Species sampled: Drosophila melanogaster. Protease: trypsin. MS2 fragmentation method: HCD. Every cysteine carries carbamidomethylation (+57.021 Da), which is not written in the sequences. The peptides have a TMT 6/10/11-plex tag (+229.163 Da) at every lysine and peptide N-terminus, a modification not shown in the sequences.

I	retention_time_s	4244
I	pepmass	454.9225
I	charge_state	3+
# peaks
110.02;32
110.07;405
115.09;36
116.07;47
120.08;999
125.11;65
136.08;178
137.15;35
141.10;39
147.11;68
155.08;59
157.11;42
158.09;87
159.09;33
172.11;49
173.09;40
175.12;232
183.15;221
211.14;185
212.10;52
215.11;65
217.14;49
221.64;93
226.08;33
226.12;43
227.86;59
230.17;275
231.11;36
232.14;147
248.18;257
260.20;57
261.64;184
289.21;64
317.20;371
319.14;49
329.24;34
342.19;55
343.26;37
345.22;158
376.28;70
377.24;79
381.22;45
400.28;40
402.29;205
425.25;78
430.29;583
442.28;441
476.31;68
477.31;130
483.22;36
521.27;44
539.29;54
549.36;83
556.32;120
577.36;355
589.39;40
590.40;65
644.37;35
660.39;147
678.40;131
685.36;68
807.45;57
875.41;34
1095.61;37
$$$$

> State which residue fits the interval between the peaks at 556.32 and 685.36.
The difference is 129.04, which corresponds to glutamate (E), residue mass 129.04.

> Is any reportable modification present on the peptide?
No modification to report.

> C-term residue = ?
The residue is arginine (R).

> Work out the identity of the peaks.
120.08 imm F | 157.11 y1-H2O | 158.09 y1-NH3 | 175.12 y1 | 183.15 int(PL-CO) | 211.14 int(PL) | 212.10 int(NP) | 215.11 y2-NH3 | 221.64 y4++ | 230.17 tag ion | 232.14 y2 | 289.21 a1 | 317.20 b1 | 345.22 y3 | 402.29 a2 | 425.25 y4-NH3 | 430.29 b2 | 442.28 y4 | 539.29 y5-NH3 | 549.36 a3 | 556.32 y5 | 577.36 b3 | 660.39 b4-H2O | 678.40 b4 | 685.36 y6 | 807.45 b5

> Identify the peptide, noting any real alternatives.
SIFTENPLGR
Confidence in the match: almost certain
Could also be: nothing close